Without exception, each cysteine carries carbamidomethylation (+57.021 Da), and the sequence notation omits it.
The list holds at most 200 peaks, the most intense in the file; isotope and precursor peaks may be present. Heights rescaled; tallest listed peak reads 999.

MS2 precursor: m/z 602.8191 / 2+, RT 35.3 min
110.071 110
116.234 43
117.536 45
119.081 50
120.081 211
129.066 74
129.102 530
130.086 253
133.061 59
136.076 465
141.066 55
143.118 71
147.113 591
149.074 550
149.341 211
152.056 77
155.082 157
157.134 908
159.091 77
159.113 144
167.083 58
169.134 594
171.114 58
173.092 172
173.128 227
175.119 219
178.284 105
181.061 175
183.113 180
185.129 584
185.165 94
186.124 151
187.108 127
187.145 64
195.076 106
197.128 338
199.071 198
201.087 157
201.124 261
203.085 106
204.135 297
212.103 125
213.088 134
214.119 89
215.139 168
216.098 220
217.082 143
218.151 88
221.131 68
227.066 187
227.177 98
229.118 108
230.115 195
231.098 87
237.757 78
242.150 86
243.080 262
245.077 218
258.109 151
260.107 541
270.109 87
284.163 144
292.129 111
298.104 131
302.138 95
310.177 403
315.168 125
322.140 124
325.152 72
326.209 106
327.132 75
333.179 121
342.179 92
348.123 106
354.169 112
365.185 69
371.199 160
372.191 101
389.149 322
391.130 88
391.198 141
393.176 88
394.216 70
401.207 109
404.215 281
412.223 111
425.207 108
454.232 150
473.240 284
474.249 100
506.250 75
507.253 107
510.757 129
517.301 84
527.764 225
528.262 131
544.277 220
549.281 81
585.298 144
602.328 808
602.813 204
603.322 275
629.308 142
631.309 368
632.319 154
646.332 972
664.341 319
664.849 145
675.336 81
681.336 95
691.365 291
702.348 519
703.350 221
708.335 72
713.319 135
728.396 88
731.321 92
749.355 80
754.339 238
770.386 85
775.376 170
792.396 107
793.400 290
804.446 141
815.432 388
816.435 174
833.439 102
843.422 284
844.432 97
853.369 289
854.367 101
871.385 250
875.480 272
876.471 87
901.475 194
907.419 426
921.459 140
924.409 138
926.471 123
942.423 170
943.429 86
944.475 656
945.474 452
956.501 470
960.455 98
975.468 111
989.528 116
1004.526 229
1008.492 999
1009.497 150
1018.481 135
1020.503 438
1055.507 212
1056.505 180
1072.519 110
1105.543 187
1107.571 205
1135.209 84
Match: AILDQM[Oxidation]IAEGK, 99%
Molecular formula: C51H89N13O18S
Monoisotopic mass: 1203.6169 Da
Share of listed intensity explained: 22%
Bond coverage: 9 of 10
Order taken from the database: A1-I2
Fragment assignments:
y1-H2O	129.102
y1-NH3	130.086
y1	147.113
a2	157.134
b2	185.129
y2-H2O	186.124
y2-NH3	187.108
y2	204.135
internal AEG	258.109
y3-H2O	315.168
y3	333.179
internal DQM[Oxidation]	391.130
y4	404.215
y9 2+	510.757
y5	517.301
precursor 2+	602.813
y6	664.341
y7-CH4SO	728.396
y7-NH3	775.376
y7	792.396
y8-CH4SO	843.422
y8-CH4SO isotope	844.432
y8	907.419
y9-CH4SO	956.501
y9	1020.503
Probable co-eluting peptide: MQELASAYYK [z=2] - b2 260.107, y2 310.177, b3 389.149, y3 473.240, y4 544.277, y5 631.309, y6 702.348, y7 815.432, y8 944.475

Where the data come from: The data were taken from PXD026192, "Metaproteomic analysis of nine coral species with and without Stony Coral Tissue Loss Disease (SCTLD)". Experimental condition: organism: Colpophyllia natans; material: coral nubbin (tissue with skeleton). The peptides come from proteins digested with trypsin. MS instrument: Orbitrap Fusion Lumos.